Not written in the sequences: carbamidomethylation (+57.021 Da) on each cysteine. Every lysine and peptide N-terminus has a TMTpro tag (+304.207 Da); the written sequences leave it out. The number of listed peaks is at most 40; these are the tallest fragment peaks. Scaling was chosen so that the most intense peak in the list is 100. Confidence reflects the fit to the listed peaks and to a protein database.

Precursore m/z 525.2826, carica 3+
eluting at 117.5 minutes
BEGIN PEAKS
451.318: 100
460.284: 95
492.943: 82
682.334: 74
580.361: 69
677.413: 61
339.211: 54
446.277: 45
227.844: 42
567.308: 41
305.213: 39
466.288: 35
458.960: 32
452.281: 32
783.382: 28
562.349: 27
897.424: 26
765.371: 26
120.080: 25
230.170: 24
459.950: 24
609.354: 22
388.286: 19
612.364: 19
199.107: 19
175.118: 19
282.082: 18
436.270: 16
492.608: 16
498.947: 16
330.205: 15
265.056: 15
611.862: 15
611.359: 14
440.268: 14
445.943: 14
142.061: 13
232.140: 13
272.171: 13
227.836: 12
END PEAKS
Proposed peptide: FDDTNPEK (secure, 99%)
Molecular formula: C57[13C]14H110N12[15N]4O23
Monoisotopic mass: 1572.8281 Da
Precursor mass error: -1.3 ppm
Share of listed intensity explained: 48%
Cleavages seen: 7 of 7
Peak assignments:
BEGIN PEAKS
451.318: 100 "y1"
460.284: 95 "?"
492.943: 82 "?"
682.334: 74 "b3"
580.361: 69 "y2"
677.413: 61 "y3"
339.211: 54 "y3++"
446.277: 45 "?"
227.844: 42 "?"
567.308: 41 "b2"
305.213: 39 "whole tag"
466.288: 35 "?"
458.960: 32 "?"
452.281: 32 "b1"
783.382: 28 "b4"
562.349: 27 "y2-H2O"
897.424: 26 "b5"
765.371: 26 "b4-H2O"
120.080: 25 "imm F"
230.170: 24 "?"
459.950: 24 "?"
609.354: 22 "?"
388.286: 19 "?"
612.364: 19 "?"
199.107: 19 "?"
175.118: 19 "?"
282.082: 18 "?"
436.270: 16 "?"
492.608: 16 "?"
498.947: 16 "?"
330.205: 15 "y3-H2O++"
265.056: 15 "?"
611.862: 15 "?"
611.359: 14 "?"
440.268: 14 "?"
445.943: 14 "?"
142.061: 13 "?"
232.140: 13 "?"
272.171: 13 "?"
227.836: 12 "?"
END PEAKS

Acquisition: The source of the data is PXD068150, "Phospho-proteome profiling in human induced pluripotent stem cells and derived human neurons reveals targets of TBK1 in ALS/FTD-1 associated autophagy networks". The sample was taken from Homo sapiens. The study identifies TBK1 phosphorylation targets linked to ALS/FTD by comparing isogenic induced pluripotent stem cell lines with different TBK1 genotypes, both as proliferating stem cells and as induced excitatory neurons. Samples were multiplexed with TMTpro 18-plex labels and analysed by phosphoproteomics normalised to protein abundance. Conditions of this sample: method: TMTpro 18-plex, Orbitrap HCD MS2. enzyme=trypsin. These are HCD spectra.